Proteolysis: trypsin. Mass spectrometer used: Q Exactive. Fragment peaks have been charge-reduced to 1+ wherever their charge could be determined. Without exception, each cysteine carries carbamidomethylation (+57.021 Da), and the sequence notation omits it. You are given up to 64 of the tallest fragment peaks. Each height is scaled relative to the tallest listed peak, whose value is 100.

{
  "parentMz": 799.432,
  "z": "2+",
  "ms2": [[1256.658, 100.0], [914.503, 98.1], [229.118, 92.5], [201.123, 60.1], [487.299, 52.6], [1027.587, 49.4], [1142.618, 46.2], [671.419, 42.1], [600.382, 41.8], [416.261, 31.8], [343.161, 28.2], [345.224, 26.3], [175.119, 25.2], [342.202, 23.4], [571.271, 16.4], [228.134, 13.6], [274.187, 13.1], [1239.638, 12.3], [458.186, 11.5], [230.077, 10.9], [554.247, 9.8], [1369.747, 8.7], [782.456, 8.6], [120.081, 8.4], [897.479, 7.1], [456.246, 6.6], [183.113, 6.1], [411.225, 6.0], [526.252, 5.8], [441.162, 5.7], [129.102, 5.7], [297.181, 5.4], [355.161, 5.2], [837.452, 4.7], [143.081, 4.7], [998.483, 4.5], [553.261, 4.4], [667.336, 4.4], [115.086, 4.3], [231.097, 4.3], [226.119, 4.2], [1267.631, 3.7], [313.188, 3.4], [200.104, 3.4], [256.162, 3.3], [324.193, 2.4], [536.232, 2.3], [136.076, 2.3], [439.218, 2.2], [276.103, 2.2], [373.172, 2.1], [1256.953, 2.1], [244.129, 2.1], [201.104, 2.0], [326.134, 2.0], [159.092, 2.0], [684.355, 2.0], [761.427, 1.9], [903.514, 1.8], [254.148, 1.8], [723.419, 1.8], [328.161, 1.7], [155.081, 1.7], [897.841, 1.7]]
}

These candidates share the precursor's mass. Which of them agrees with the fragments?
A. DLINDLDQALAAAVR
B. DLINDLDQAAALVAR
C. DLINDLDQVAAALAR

Answer: A
Per candidate, the matched b and y ions number 18 for A, 15 for B and 13 for C.

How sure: high
Explained peaks:
y12+ 1256.66
y9+ 914.50
b2+ 229.12
a2+ 201.12
y5+ 487.30
y10+ 1027.59
y11+ 1142.62
y7+ 671.42
y6+ 600.38
y4+ 416.26
int IND 343.16
y3+ 345.22
y1+ 175.12
b3+ 342.20
b5+ 571.27
int IN 228.13
y2+ 274.19
y12-NH3+ 1239.64
int NDLD 458.19
int ND 230.08
b5-NH3+ 554.25
y13+ 1369.75
y8-NH3+ 782.46
y9-NH3+ 897.48
b4+ 456.25
int AA 143.08
b9+ 998.48
b5-H2O+ 553.26
int AA-CO 115.09
int QAL 313.19
int QA 200.10
b3-H2O+ 324.19
b4-NH3+ 439.22
b6+ 684.36